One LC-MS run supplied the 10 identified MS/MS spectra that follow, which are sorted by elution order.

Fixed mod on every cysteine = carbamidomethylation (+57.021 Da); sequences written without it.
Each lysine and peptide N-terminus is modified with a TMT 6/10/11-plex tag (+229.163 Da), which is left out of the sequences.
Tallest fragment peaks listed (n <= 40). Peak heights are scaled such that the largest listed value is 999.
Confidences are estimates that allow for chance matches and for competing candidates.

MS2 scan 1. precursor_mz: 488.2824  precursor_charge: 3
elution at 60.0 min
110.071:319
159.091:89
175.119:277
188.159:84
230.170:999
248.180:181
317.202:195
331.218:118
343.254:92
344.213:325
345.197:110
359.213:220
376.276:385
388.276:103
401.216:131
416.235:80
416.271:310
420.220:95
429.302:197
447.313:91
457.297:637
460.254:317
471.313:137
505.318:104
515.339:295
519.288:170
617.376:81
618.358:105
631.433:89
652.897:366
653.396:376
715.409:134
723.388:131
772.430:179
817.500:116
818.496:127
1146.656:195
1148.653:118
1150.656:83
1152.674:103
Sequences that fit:
* SVVPQGGPHSLR - 0.90
Elemental formula: C61[13C]4H108N19[15N]O18; Cleavages seen: 5 of 11
Peak identities: 110.071 = imm(H) | 175.119 = y1 | 230.170 = whole tag | 317.202 = b1 | 388.276 = a2 | 416.271 = b2 | 515.339 = b3 | 723.388 = y7

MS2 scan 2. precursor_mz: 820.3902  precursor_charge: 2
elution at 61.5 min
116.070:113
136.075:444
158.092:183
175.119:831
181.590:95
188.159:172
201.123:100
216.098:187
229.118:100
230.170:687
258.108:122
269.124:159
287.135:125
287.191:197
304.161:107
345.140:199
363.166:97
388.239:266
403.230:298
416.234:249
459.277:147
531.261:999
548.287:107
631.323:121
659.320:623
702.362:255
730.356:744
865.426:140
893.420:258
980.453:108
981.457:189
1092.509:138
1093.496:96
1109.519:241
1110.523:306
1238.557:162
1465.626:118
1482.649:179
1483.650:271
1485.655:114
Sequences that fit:
* GEDQAYSQEVER - 0.99
Elemental formula: C65[13C]4H107N18[15N]O27; Cleavages seen: 10 of 11
Peak identities: 136.075 = imm(Y) | 158.092 = y1-NH3 | 175.119 = y1 | 201.123 = int(EV-CO) | 216.098 = int(SQ) | 229.118 = int(EV) | 230.170 = whole tag | 258.108 = int(QE) | 287.135 = y2-NH3 | 287.191 = b1 | 304.161 = y2 | 345.140 = int(SQE) | 363.166 = int(QAY) | 388.239 = a2 | 403.230 = y3 | 416.234 = b2 | 531.261 = b3 | 631.323 = a4 | 659.320 = b4 | 702.362 = a5 | 730.356 = b5 | 865.426 = a6 | 893.420 = b6 | 980.453 = b7 | 981.457 = y8 | 1109.519 = y9 | 1110.523 = y9 iso1

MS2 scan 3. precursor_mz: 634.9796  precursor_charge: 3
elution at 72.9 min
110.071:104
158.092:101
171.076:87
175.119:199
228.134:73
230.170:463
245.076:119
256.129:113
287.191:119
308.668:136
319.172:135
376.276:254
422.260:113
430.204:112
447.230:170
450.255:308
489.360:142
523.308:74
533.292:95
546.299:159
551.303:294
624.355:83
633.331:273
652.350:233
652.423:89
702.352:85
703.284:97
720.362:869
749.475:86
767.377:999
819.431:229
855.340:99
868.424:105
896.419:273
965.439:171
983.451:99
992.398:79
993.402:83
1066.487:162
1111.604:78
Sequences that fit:
* GYTTDESTVSSVQGSR - 0.99
Elemental formula: C75[13C]4H128N21[15N]O32; Cleavages seen: 14 of 15
Peak identities: 158.092 = y1-NH3 | 175.119 = y1 | 228.134 = int(VQ) | 230.170 = whole tag | 245.076 = int(DE) | 287.191 = b1 | 319.172 = y3 | 422.260 = a2 | 430.204 = y4-NH3 | 447.230 = y4 | 450.255 = b2 | 523.308 = a3 | 533.292 = b3-H2O | 546.299 = y5 | 551.303 = b3 | 624.355 = a4 | 633.331 = y6 | 652.350 = b4 | 702.352 = y7-H2O | 720.362 = y7 | 767.377 = b5 | 819.431 = y8 | 868.424 = a6 | 896.419 = b6 | 965.439 = b7-H2O | 983.451 = b7 | 1066.487 = b8-H2O

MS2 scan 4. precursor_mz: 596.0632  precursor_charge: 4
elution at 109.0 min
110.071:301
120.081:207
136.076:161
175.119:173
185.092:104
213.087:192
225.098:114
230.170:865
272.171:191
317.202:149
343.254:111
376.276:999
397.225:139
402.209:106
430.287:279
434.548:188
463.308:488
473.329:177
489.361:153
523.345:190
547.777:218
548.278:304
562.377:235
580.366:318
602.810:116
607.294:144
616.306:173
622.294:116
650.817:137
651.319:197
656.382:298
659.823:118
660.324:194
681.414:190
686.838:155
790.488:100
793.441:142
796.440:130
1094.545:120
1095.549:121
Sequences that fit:
* SIPEHWDHSAVPDTGFK - 0.99
Elemental formula: C103[13C]8H163N25[15N]2O31; Cleavages seen: 12 of 16
Peak identities: 110.071 = imm(H) | 120.081 = imm(F) | 185.092 = int(PD-CO) | 213.087 = int(PD) | 225.098 = int(HS) | 230.170 = whole tag | 317.202 = b1 | 376.276 = y1 | 397.225 = b5²⁺ | 430.287 = b2 | 523.345 = y2 | 547.777 = b7²⁺ | 580.366 = y3 | 616.306 = b8²⁺ | 650.817 = b9-H2O²⁺ | 651.319 = y15³⁺ | 656.382 = b4 | 659.823 = b9²⁺ | 681.414 = y4 | 793.441 = b5 | 796.440 = y5 | 1094.545 = b7 | 1095.549 = b7 iso1

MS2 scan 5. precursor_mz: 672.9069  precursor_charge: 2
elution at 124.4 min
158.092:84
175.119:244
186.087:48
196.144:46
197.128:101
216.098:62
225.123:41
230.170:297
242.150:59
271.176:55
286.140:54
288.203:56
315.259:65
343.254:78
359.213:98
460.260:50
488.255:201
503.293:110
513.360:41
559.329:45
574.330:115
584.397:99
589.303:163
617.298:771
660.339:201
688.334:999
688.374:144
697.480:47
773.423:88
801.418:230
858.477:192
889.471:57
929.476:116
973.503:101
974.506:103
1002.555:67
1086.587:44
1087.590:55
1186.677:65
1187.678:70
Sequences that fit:
* LLGAITTAAER - 0.90
Elemental formula: C56[13C]4H106N15[15N]O18; Cleavages seen: 6 of 10
Peak identities: 158.092 = y1-NH3 | 175.119 = y1 | 230.170 = whole tag | 315.259 = a1 | 343.254 = b1 | 513.360 = b3 | 584.397 = b4 | 697.480 = b5 | 889.471 = y9 | 1002.555 = y10

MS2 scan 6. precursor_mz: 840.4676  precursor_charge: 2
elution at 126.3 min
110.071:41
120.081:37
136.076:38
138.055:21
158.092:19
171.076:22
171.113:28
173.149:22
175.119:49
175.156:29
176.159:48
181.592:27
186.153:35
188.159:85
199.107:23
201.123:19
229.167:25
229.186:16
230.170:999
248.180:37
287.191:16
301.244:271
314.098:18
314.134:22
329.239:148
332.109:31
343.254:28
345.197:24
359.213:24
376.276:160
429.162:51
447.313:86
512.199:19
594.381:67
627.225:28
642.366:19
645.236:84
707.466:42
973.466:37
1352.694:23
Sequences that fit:
* VPTDDTDIFAK - 0.99
Elemental formula: C70[13C]8H124N14[15N]2O24; Cleavages seen: 6 of 10
Peak identities: 120.081 = imm(F) | 230.170 = whole tag | 301.244 = a1 | 314.098 = int(TDD-H2O) | 314.134 = int(PTD) | 329.239 = b1 | 332.109 = int(TDD) | 376.276 = y1 | 429.162 = int(PTDD) | 447.313 = y2 | 594.381 = y3 | 642.366 = b4 | 645.236 = int(PTDDTD) | 707.466 = y4 | 973.466 = b7

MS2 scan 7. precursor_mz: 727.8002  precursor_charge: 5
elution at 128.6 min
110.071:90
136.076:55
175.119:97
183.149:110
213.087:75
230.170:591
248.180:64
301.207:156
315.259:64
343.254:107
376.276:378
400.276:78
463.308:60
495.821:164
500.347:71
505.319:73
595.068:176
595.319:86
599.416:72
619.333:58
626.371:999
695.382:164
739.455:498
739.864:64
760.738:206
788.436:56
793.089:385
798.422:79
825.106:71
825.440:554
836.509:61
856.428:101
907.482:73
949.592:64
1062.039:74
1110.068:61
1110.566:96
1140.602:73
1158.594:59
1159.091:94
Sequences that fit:
* APLDIPIPDPPPKDDEMETDKQEK - 0.99
Elemental formula: C150[13C]16H268N32[15N]4O51S; Cleavages seen: 12 of 23
Peak identities: 213.087 = int(PD) | 230.170 = whole tag | 301.207 = b1 | 376.276 = y1 | 495.821 = y4²⁺ | 505.319 = y2 | 626.371 = b4 | 739.455 = b5 | 760.738 = y13³⁺ | 793.089 = y14³⁺ | 798.422 = y9²⁺ | 825.440 = y15³⁺ | 836.509 = b6 | 949.592 = b7 | 1140.602 = y13²⁺

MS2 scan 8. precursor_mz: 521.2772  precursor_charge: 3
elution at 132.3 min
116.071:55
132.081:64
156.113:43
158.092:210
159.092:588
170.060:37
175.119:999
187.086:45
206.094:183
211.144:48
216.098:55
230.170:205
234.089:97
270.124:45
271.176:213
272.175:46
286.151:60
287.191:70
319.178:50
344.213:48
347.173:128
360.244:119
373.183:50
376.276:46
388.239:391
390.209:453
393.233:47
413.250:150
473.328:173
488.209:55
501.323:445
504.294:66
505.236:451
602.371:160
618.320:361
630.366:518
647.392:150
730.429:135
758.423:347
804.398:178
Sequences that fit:
* GTLEQWIDSQR - 0.99
Elemental formula: C65[13C]4H109N18[15N]O22; Cleavages seen: 9 of 10
Peak identities: 158.092 = y1-NH3 | 159.092 = imm(W) | 175.119 = y1 | 216.098 = int(SQ) | 230.170 = whole tag | 286.151 = y2-NH3 | 287.191 = b1 | 360.244 = a2 | 373.183 = y3-NH3 | 388.239 = b2 | 390.209 = y3 | 473.328 = a3 | 488.209 = y4-NH3 | 501.323 = b3 | 505.236 = y4 | 602.371 = a4 | 618.320 = y5 | 630.366 = b4 | 730.429 = a5 | 758.423 = b5 | 804.398 = y6

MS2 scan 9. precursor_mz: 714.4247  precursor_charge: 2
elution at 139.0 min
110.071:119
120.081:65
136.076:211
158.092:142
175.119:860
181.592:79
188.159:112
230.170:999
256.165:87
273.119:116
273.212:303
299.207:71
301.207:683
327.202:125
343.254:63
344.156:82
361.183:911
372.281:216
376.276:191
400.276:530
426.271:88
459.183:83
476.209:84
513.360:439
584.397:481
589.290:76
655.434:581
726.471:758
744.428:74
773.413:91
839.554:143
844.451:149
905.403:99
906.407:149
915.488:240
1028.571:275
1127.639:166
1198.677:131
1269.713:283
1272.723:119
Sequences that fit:
* AVLAAAILDADR - 0.99
Elemental formula: C60[13C]4H111N16[15N]O19; Cleavages seen: 10 of 11
Peak identities: 158.092 = y1-NH3 | 175.119 = y1 | 230.170 = whole tag | 256.165 = int(LAA) | 273.119 = y2-NH3 | 273.212 = a1 | 301.207 = b1 | 327.202 = int(LAAA) | 344.156 = y3-NH3 | 361.183 = y3 | 372.281 = a2 | 400.276 = b2 | 459.183 = y4-NH3 | 476.209 = y4 | 513.360 = b3 | 584.397 = b4 | 589.290 = y5 | 655.434 = b5 | 726.471 = b6 | 773.413 = y7 | 839.554 = b7 | 844.451 = y8 | 915.488 = y9 | 1028.571 = y10 | 1127.639 = y11

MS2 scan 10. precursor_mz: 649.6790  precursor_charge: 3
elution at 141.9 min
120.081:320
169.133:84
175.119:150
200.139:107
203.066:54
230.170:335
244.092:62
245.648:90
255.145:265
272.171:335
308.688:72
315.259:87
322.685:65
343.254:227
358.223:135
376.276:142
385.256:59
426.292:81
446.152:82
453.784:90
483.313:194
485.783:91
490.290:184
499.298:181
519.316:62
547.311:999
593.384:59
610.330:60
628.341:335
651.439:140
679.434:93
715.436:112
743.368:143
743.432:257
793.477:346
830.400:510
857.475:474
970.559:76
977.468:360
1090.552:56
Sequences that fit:
* LM(ox)GPVNLFSDENIPR - 0.99
Elemental formula: C83[13C]4H140N21[15N]O26S; Cleavages seen: 13 of 14
Peak identities: 120.081 = imm(F) | 175.119 = y1 | 203.066 = int(SD) | 230.170 = whole tag | 244.092 = int(EN) | 255.145 = y2-NH3 | 272.171 = y2 | 315.259 = a1 | 343.254 = b1 | 385.256 = y3 | 426.292 = b2-CH4SO | 446.152 = int(SDEN) | 483.313 = b3-CH4SO | 490.290 = b2 | 499.298 = y4 | 519.316 = a3 | 547.311 = b3 | 610.330 = y5-H2O | 628.341 = y5 | 679.434 = b5-CH4SO | 715.436 = a5 | 743.368 = y6 | 743.432 = b5 | 793.477 = b6-CH4SO | 830.400 = y7 | 857.475 = b6 | 970.559 = b7 | 977.468 = y8 | 1090.552 = y9

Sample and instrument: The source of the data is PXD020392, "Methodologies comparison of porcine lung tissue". This one is from Sus scrofa domesticus. Protein digestion was performed with trypsin. The measurements used Orbitrap Fusion Lumos as the mass spectrometer and HCD for fragmentation.